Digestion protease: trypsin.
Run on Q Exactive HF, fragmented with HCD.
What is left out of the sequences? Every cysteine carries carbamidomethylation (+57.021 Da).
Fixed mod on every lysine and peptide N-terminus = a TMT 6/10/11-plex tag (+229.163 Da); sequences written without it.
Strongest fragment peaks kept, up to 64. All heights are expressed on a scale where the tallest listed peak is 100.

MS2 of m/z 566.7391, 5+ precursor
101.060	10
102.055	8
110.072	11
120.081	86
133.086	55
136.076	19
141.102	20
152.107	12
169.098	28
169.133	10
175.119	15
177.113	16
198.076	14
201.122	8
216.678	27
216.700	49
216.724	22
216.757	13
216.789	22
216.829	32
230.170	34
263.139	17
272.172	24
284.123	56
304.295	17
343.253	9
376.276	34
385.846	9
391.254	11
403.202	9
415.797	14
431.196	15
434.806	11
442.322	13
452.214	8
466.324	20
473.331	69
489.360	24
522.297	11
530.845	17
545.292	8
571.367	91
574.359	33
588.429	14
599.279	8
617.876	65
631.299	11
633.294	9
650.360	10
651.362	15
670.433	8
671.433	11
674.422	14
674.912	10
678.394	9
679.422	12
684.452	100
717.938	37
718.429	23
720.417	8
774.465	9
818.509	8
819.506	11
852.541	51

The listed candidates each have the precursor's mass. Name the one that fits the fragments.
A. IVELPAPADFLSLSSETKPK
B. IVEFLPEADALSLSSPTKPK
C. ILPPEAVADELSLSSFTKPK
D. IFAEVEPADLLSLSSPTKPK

Pick A, IVELPAPADFLSLSSETKPK. Compare the matched b and y ions: 15 for A, 8 for B, 5 for C and 5 for D.

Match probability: 99%
Annotated peaks: 102.055 is imm E, 120.081 is imm F, 141.102 is internal-PA-CO, 169.098 is internal-PA, 201.122 is internal-LS, 230.170 is intact tag, 284.123 is internal-PAD, 343.253 is b1, 376.276 is y1, 415.797 is y3 2+, 431.196 is internal-PADF, 442.322 is b2, 452.214 is internal-PAPAD, 466.324 is y4 2+, 473.331 is y2, 530.845 is y5 2+, 571.367 is b3, 574.359 is y6 2+, 617.876 is y7 2+, 674.422 is y8 2+, 684.452 is b4, 717.938 is y9 2+, 774.465 is y10 2+, 852.541 is b6